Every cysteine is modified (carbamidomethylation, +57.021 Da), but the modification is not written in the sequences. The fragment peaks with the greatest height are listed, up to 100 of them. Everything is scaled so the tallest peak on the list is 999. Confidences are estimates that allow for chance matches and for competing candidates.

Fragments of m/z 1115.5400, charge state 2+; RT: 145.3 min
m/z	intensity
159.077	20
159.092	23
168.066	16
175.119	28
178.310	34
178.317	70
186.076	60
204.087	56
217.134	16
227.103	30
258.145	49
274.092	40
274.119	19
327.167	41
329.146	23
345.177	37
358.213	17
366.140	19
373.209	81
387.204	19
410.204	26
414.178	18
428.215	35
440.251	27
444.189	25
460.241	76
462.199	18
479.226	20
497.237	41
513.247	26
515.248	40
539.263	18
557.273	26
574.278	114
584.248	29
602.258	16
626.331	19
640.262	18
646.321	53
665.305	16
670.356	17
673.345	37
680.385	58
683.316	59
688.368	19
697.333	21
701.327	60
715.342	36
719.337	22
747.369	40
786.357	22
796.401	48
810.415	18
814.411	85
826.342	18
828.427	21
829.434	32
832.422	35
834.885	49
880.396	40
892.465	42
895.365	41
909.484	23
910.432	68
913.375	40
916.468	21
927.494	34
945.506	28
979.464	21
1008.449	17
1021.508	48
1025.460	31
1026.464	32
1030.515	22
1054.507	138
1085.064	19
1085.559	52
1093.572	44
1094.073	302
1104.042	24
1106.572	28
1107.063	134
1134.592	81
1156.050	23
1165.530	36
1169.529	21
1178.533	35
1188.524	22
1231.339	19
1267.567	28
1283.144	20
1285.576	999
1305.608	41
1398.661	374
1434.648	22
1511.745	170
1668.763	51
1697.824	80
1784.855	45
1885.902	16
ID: SAVSTSWLLPYN(deam)YTWSPEK [high]
Mods: deamidation on N12; Monoisotopic mass: 2229.0630 Da; Precursor error: +1.1 ppm; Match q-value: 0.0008; Protein match: Lysosomal phospholipase A and acyltransferase (PLA2G15, Q8NCC3); Location: 262-280; Order not shown by the fragments: S1-A2, P17-K19
Fragment annotation: 159.08 b(2), 159.09 immonium W, 227.10 int(PE), 258.15 b(3), 274.12 int(SW), 327.17 b(4)-H2O, 345.18 b(4), 373.21 y(3), 387.20 int(SWL), 428.22 b(5)-H2O, 460.24 y(4), 462.20 int(STSW), 515.25 b(6)-H2O, 640.26 int(PYN(deam)YT), 646.32 y(5), 701.33 b(7)-H2O, 719.34 b(7), 747.37 y(6), 814.41 b(8)-H2O, 826.34 int(PYN(deam)YTW), 832.42 b(8), 910.43 y(7), 927.49 b(9)-H2O, 945.51 b(9), 1025.46 y(8), 1026.46 y(8) 13C, 1188.52 y(9), 1267.57 y(10)-H2O, 1285.58 y(10), 1398.66 y(11), 1511.75 y(12), 1697.82 y(13), 1784.86 y(14), 1885.90 y(15)

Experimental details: The biological source of the sample is Homo sapiens. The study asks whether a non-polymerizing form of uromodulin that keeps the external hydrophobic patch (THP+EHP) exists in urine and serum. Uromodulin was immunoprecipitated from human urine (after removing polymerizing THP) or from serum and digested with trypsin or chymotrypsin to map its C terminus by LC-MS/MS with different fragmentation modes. Sample conditions: method: Orbitrap Fusion Lumos, trypsin digest, EThcD. Peptides were produced with trypsin as the protease. These are HCD spectra.